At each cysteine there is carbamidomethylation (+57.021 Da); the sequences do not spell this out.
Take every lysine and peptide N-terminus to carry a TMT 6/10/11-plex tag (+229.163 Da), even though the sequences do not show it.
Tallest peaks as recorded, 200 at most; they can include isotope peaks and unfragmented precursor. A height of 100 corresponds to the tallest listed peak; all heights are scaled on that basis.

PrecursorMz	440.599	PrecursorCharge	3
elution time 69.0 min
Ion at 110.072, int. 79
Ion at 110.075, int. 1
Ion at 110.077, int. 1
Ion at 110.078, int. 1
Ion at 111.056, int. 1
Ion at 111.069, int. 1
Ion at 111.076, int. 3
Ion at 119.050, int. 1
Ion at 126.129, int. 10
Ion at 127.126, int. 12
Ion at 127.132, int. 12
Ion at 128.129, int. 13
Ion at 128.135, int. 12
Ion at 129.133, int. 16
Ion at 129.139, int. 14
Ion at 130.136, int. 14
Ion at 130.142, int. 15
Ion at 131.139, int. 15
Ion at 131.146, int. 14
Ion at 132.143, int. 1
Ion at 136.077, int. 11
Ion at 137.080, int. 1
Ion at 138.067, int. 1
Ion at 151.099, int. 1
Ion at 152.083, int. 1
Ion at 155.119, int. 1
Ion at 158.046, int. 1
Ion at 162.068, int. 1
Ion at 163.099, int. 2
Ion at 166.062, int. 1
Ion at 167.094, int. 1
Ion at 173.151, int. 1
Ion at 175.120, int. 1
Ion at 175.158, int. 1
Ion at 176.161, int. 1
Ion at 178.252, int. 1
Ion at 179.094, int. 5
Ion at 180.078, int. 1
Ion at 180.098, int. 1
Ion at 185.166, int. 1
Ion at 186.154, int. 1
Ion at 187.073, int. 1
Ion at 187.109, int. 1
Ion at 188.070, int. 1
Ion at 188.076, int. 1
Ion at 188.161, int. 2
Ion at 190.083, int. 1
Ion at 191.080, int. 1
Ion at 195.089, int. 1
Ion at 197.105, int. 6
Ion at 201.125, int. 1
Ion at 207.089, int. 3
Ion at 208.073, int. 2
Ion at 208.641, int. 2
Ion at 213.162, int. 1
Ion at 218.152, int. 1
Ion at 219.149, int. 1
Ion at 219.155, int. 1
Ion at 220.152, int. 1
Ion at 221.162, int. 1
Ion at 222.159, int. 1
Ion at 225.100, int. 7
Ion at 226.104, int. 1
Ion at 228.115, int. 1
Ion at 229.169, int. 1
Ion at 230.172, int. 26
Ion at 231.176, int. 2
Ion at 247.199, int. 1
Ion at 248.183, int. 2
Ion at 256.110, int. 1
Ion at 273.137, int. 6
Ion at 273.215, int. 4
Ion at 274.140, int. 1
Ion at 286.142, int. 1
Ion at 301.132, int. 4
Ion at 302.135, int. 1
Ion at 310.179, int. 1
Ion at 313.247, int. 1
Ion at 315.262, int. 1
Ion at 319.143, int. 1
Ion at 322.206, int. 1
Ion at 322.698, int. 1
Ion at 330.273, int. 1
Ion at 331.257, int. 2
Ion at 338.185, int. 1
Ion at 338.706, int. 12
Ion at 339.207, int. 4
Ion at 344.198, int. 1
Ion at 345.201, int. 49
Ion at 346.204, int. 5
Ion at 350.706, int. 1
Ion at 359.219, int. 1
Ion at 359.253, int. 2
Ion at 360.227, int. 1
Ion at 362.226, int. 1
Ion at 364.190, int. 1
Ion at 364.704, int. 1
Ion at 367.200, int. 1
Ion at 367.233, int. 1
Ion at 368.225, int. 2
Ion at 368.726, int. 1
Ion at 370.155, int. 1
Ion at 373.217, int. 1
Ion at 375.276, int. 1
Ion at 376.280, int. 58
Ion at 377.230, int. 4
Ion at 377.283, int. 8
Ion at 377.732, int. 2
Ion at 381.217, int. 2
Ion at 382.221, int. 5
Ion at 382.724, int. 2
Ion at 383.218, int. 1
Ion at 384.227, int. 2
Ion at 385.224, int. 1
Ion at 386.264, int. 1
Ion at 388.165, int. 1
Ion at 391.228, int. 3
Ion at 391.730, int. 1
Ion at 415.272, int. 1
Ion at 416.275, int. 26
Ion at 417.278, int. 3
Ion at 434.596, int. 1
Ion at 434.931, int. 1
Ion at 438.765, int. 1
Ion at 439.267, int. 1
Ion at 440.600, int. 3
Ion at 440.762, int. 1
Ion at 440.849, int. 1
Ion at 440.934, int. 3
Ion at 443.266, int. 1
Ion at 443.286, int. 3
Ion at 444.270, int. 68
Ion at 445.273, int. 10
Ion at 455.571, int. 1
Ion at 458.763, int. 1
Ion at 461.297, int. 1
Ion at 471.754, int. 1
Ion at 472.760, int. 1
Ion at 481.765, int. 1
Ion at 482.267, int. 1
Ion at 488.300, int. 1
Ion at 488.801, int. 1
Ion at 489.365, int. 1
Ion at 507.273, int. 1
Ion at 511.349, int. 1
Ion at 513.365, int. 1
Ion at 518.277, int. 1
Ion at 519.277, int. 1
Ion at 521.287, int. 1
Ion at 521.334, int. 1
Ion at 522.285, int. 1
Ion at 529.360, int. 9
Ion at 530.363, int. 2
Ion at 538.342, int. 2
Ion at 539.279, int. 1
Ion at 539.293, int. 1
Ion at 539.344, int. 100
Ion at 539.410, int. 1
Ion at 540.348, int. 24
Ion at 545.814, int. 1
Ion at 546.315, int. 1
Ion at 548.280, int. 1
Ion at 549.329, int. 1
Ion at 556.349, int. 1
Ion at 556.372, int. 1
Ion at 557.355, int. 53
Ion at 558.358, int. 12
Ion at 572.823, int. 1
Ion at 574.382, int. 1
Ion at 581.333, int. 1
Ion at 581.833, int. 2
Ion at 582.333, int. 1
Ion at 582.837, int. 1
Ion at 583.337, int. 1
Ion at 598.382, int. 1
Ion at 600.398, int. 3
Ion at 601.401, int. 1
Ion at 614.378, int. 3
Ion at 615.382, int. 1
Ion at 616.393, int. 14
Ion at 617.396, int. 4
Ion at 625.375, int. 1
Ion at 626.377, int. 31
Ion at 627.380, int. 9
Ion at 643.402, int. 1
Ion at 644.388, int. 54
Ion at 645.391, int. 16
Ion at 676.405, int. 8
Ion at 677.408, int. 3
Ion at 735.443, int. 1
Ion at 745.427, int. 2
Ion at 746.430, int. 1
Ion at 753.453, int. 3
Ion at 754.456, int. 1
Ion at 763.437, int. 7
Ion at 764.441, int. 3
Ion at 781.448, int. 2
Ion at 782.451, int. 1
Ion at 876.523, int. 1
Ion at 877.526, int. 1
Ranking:
* DVLSHYK (confident)
Modified residues: only the fixed ones | Protein: Probable D-serine dehydratase (dsdA, Q24WR0) | Location: 156-162 | Observed mass: 1318.775 Da | Order not fixed by the main ion series: none
Matched peaks: 110.072 is H immonium | 126.129 is reporter ion | 127.126 is reporter ion | 127.132 is reporter ion | 128.129 is reporter ion | 128.135 is reporter ion | 129.133 is reporter ion | 129.139 is reporter ion | 130.136 is reporter ion | 130.142 is reporter ion | 131.139 is reporter ion | 131.146 is reporter ion | 132.143 is reporter ion+i | 136.077 is Y immonium | 137.080 is Y immonium+i | 185.166 is int. VL-CO | 197.105 is int. SH-CO | 201.125 is int. LS | 207.089 is int. SH-H2O | 213.162 is int. VL | 225.100 is int. SH | 226.104 is int. SH+i | 230.172 is whole tag | 231.176 is whole tag+i | 273.137 is int. HY-CO | 274.140 is int. HY-CO+i | 301.132 is int. HY | 302.135 is int. HY+i | 338.185 is int. LSH | 338.706 is y3^2 | 339.207 is y3^2+i | 345.201 is b1 | 346.204 is b1+i | 359.253 is y1-NH3 | 370.155 is int. SHY-H2O | 373.217 is y4-H2O^2 | 376.280 is y1 | 377.283 is y1+i | 382.221 is y4^2 | 382.724 is y4^2+i | 388.165 is int. SHY | 391.228 is b5^2 | 391.730 is b5^2+i | 416.275 is a2 | 417.278 is a2+i | 434.596 is precursor-H2O^3 | 434.931 is precursor-H2O^3+i | 438.765 is y5^2 | 439.267 is y5^2+i | 440.600 is precursor^3 | 440.934 is precursor^3+i | 444.270 is b2 | 445.273 is b2+i | 488.300 is y6^2 | 488.801 is y6^2+i | 521.334 is y2-H2O | 529.360 is a3 | 530.363 is a3+i | 539.344 is y2 | 540.348 is y2+i | 557.355 is b3 | 558.358 is b3+i | 616.393 is a4 | 617.396 is a4+i | 626.377 is b4-H2O | 627.380 is b4-H2O+i | 644.388 is b4 | 645.391 is b4+i | 676.405 is y3 | 677.408 is y3+i | 745.427 is y4-H2O | 746.430 is y4-H2O+i | 753.453 is a5 | 754.456 is a5+i | 763.437 is y4 | 764.441 is y4+i | 781.448 is b5 | 782.451 is b5+i | 876.523 is y5 | 877.526 is y5+i

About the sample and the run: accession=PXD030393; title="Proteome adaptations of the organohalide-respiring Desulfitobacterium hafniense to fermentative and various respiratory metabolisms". Organism: Desulfitobacterium hafniense DCB-2. Experimental condition: strain: DCB-2; material: cells; extract: OFF-Gel peptide fraction; fraction: 09. Protease: trypsin. These are HCD spectra acquired on Orbitrap Fusion Lumos.